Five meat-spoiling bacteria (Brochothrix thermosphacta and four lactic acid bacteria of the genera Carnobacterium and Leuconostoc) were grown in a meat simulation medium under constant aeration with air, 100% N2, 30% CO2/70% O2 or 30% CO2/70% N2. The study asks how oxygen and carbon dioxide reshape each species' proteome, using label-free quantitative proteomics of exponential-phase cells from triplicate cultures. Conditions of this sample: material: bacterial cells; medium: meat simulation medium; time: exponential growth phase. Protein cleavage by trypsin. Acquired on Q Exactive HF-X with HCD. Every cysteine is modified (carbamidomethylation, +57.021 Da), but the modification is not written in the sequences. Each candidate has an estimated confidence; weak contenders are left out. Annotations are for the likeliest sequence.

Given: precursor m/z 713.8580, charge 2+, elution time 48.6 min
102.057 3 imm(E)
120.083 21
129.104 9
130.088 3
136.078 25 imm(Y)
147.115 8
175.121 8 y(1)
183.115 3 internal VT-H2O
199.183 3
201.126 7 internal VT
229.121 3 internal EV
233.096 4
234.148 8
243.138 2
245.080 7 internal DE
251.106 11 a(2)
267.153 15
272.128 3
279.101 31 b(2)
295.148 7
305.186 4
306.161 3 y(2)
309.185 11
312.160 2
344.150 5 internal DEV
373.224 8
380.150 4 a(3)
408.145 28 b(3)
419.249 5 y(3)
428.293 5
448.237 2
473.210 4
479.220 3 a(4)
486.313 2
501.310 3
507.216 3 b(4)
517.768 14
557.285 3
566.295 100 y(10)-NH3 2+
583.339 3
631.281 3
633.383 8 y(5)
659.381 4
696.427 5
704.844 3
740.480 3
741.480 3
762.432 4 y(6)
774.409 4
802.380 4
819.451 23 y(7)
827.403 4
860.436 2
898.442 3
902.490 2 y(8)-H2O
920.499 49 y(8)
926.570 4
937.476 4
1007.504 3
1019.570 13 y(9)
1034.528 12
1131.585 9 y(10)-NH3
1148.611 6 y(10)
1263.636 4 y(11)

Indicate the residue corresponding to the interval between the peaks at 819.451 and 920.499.
The match is threonine (T): gap 101.048, residue mass 101.048.

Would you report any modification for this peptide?
No modification to report.

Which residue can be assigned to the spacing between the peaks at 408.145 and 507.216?
The peaks are 99.071 apart, matching valine (V) with residue mass 99.068.

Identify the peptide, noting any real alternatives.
{"YDEVTGETILMR": "confident"}
Likely interfering peptide: FFPPYDASPVASK (2+), giving y(1) 147.115, y(2) 234.148, b(2) 295.148, y(3) 305.186, y(5) 501.310, y(7) 659.381, y(8) 774.409, y(9) 937.476, y(10) 1034.528